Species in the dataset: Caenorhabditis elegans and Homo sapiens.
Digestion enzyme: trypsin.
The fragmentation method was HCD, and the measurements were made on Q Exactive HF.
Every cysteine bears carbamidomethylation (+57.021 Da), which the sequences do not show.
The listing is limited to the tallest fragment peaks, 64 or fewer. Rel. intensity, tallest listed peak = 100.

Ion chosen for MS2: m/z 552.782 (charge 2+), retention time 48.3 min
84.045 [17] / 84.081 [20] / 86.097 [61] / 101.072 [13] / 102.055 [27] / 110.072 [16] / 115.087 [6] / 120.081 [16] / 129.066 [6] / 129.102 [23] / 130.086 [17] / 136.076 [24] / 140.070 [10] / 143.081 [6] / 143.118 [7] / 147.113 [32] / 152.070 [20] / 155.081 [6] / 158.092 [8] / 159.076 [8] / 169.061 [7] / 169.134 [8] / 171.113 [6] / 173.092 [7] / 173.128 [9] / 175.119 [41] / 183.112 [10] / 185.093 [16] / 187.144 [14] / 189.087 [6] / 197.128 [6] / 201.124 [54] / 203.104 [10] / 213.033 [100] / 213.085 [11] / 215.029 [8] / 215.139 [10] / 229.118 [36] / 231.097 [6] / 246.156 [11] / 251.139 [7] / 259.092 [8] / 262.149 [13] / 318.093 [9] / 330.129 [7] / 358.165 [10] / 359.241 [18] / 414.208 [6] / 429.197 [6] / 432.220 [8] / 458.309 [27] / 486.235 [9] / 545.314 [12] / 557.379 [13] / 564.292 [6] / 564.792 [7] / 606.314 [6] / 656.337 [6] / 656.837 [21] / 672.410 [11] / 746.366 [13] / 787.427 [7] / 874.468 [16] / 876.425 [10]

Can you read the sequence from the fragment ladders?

The precursor at m/z 552.782, charge 2+, has a neutral mass of 1103.549 Da.

y ions read from the C-terminal end; the starting point is water plus a proton (19.018):
y1 175.119: +156.101 = R
y2 246.156: +71.037 = A
y3 359.241: +113.085 = L/I
y4 458.309: +99.068 = V
y5 557.379: +99.070 = V
y6 672.410: +115.031 = D
y7 787.427: +115.017 = D
y8 874.468: +87.041 = S
Step from the last y ion to MH+: 230.09 = a gap, perhaps E + T

Partial sequence: <230.09>SDDVVLAR. Leu and Ile weigh the same, so both are written L.

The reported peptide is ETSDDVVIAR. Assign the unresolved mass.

230.09 = ET (calculated 230.090)
The peptide's calculated mass is 1103.546 Da.

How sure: 0.99
Identified fragments: 84.045 [Imm-E-H2O], 86.097 [Imm-L/I], 102.055 [a1+], 158.092 [y1-NH3+], 175.119 [y1+], 203.104 [a2+], 213.085 [b2-H2O+], 231.097 [b2+], 246.156 [y2+], 318.093 [internal-SDD], 330.129 [internal-DDV], 359.241 [y3+], 429.197 [internal-DDVV], 458.309 [y4+], 557.379 [y5+], 672.410 [y6+], 787.427 [y7+], 874.468 [y8+]